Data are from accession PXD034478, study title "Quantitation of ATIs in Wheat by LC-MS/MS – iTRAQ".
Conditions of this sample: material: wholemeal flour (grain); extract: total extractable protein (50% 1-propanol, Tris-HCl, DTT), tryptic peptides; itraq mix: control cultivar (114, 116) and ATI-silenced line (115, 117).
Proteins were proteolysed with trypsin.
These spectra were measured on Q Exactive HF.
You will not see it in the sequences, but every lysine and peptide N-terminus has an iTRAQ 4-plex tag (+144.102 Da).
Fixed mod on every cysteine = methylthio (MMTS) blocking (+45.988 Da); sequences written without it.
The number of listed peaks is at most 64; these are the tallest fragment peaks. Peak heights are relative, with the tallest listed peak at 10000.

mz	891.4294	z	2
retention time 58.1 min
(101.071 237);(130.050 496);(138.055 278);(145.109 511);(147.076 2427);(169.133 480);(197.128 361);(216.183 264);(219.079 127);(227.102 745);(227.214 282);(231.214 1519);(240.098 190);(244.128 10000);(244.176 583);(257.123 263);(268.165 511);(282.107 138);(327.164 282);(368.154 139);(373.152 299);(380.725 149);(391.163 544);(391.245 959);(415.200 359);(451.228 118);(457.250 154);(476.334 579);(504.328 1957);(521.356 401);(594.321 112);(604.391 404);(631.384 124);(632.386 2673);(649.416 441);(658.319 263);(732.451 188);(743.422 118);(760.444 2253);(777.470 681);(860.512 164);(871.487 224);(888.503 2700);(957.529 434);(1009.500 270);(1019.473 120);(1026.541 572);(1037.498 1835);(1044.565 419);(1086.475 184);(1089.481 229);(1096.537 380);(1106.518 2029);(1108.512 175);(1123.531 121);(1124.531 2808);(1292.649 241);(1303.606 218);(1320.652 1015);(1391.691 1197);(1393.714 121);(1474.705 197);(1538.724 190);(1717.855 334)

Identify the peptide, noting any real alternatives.
VFLQQQCSPVAM(ox)PQ
Conf.: high, 99%

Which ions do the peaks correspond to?
147.076 (y1); 244.128 (y2); 391.163 (y3); 658.319 (y6); 244.176 (b1); 391.245 (b2); 504.328 (b3); 632.386 (b4); 760.444 (b5); 888.503 (b6); 1037.498 (b7); 1124.531 (b8); 1320.652 (b10); 1391.691 (b11); 1538.724 (b12); 130.050 (y1-NH3); 227.102 (y2-NH3); 327.164 (y3-CH4SO); 373.152 (y3-H2O); 594.321 (y6-CH4SO); 743.422 (b5-NH3); 1106.518 (b8-H2O); 216.183 (a1); 476.334 (a3); 604.391 (a4); 732.451 (a5); 860.512 (a6); 1009.500 (a7); 1096.537 (a8); 1292.649 (a10); 169.133 (int PV-CO); 197.128 (int PV); 219.079 (int AM(ox)); 257.123 (int QQ); 268.165 (int PVA); 415.200 (int PVAM(ox)); 101.071 (immonium Q); 145.109 (intact tag)

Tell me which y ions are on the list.
y1, y2, y3 and y6.

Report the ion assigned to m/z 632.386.
m/z 632.386 represents b4, namely the first 4 residues (VFLQ), charge 1+.

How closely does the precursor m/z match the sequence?
The theoretical m/z is 891.4289, which gives an error of +0.6 ppm.